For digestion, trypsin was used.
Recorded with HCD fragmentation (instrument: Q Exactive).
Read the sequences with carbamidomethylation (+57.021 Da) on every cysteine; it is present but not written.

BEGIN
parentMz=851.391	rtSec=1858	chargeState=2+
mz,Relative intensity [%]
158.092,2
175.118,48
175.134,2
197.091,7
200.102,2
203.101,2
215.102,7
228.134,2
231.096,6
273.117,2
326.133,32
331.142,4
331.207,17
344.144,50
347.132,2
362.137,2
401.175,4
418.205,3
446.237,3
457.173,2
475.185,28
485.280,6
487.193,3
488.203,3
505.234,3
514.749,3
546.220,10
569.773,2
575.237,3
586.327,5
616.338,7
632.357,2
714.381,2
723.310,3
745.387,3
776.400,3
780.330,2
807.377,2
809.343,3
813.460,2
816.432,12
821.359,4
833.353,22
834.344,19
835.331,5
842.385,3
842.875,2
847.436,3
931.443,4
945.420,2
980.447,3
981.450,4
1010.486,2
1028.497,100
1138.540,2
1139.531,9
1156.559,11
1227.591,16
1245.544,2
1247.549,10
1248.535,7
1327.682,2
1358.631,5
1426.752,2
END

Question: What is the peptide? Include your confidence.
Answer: (+42.01)-ATEMAQPDAEGIDGVR
Confidence: 0.99
Not ruled out: n/a

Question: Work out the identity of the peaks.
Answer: y1 at 175.118, y3 at 331.207, y4 at 446.237, y6 at 616.338, y7 at 745.387, y9 at 931.443, y10 at 1028.497, y10++ at 514.749, y11 at 1156.559, y12 at 1227.591, y13 at 1358.631, b2 at 215.102, b3 at 344.144, b4 at 475.185, b5 at 546.220, y1-NH3 at 158.092, y10-H2O at 1010.486, y11-H2O at 1138.540, y11-NH3 at 1139.531, y11-H2O++ at 569.773, b2-H2O at 197.091, b3-H2O at 326.133, b4-H2O at 457.173, parent-H2O++ at 842.385, parent-NH3++ at 842.875, int. AQ at 200.102, int. TE-CO at 203.101, int. TE at 231.096, int. MAQ at 331.142, int. TEM at 362.137